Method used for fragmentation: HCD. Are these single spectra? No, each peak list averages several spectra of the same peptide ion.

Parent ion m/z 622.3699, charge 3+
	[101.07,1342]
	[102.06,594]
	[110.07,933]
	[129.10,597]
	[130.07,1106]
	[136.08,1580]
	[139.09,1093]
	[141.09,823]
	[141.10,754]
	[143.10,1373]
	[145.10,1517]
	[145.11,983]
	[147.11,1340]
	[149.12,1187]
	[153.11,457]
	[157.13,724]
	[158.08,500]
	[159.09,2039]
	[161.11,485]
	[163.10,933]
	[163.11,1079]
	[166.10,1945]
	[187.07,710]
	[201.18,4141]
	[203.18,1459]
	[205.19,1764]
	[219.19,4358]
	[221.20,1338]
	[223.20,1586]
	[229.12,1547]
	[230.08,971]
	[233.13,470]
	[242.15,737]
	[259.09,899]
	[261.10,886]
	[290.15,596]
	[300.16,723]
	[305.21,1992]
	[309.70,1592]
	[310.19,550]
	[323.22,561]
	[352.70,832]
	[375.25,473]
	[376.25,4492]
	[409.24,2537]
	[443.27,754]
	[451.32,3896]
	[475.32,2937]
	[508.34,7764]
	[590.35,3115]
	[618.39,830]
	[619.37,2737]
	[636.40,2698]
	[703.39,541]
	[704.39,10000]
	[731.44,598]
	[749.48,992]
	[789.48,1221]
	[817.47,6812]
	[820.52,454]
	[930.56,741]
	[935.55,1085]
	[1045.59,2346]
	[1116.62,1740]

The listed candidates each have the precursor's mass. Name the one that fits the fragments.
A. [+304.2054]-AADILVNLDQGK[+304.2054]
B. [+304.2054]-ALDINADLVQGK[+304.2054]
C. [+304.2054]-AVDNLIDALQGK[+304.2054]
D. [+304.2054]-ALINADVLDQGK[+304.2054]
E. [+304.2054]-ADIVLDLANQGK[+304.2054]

C fits best. Matched ions (b and y): 4 for A, 4 for B, 15 for C, 4 for D and 4 for E.

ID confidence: 99%
Assigned peaks:
451.32,y1+
508.34,y2+
636.40,y3+
749.48,y4+
375.25,y4++
820.52,y5+
935.55,y6+
376.25,b1+
475.32,b2+
590.35,b3+
704.39,b4+
817.47,b5+
930.56,b6+
1045.59,b7+
1116.62,b8+
618.39,y3-H2O+
619.37,y3-NH3+
789.48,a5+
187.07,internal DA
229.12,internal ID
230.08,internal DN
242.15,internal LQ
300.16,internal IDA
101.07,imm Q
305.21,cleaved tag